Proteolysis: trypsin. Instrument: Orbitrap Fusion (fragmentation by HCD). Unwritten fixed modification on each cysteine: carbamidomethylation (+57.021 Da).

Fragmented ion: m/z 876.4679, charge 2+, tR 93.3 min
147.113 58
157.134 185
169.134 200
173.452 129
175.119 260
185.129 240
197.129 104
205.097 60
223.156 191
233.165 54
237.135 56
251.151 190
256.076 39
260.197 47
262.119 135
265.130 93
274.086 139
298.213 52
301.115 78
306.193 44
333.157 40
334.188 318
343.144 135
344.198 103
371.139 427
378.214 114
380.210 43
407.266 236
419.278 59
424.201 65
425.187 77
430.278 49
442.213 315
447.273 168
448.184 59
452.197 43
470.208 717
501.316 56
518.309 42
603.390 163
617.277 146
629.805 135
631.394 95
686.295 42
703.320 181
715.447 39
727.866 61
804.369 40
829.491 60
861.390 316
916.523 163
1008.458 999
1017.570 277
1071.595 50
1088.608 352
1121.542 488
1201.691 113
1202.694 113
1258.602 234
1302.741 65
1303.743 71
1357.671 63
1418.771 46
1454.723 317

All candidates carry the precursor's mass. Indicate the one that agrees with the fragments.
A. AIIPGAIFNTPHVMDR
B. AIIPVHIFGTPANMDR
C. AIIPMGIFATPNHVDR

B (AIIPVHIFGTPANMDR).

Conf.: 0.99
Annotation:
175.119  y1
703.320  y6
804.369  y7
861.390  y8
1008.458  y9
1121.542  y10
1258.602  y11
629.805  y11²⁺
1357.671  y12
1454.723  y13
727.866  y13²⁺
185.129  b2
298.213  b3
631.394  b6
686.295  y6-NH3
157.134  a2
334.188  int PVH
447.273  int IPVH